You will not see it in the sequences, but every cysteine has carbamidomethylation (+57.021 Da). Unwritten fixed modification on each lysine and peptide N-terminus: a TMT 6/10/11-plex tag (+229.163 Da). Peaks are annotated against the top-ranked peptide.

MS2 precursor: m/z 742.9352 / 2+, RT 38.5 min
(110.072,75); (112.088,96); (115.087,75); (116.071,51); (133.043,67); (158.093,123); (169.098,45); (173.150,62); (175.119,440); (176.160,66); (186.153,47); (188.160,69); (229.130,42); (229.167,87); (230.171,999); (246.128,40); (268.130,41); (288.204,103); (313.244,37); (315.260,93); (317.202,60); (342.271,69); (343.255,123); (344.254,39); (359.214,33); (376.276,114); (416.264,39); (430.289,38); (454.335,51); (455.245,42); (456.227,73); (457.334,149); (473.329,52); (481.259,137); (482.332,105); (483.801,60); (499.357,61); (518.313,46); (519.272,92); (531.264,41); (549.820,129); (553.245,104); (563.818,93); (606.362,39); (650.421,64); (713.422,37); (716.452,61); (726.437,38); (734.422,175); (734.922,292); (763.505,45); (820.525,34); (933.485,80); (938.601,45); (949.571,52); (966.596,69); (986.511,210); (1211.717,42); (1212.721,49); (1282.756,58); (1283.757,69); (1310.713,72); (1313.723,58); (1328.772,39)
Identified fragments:
230.171,tag ion
175.119,y1
734.922,p-NH3++ isotope
986.511,y9
734.422,p-NH3++
343.255,b1
158.093,y1-NH3
482.332,b2-NH3
112.088,immonium R-NH3
315.260,a1
563.818,b8++
519.272,y4
966.596,b7
133.043,immonium C(cam)
650.421,b4-NH3
499.357,b2
483.801,b7++
949.571,b7-NH3
938.601,a7
763.505,b5-NH3
229.130,y2-NH3
820.525,b6-NH3
ID: LRPALGECLAR - very strong
Precursor error: +4.2 ppm | Explained intensity: 56% | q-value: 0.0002 | Organism: Mus musculus | Neutral mass: 1483.856 Da

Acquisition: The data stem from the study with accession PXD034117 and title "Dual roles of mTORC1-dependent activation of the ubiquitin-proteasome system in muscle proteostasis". The sample was taken from Mus musculus. Sample conditions: material: skeletal muscle. Digestion was done with trypsin. Mass spectrometer used: Q Exactive HF.